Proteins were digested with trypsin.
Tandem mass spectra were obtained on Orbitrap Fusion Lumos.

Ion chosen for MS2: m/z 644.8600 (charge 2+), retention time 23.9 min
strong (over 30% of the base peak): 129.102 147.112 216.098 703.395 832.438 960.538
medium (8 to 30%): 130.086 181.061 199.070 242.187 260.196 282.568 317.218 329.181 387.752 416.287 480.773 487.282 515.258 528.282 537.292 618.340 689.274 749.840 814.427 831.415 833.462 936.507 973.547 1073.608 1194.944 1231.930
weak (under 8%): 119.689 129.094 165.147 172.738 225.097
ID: SQIKEGTEVGLK
Posterior probability: 0.99
Mods: none; Elemental formula: C55H97N15O20; Precursor error: +1.6 ppm; Intensity explained: 68%; Stretches of unproven order: S1-Q2, G6-E8
Peaks accounted for:
mz,ion
147.112,y1
260.196,y2
317.218,y3
416.287,y4
703.395,y7
832.438,y8
960.538,y9
480.773,y9²⁺
1073.608,y10
216.098,b2
329.181,b3
515.258,b10²⁺
129.102,y1-H2O
130.086,y1-NH3
242.187,y2-H2O
814.427,y8-H2O
199.070,b2-NH3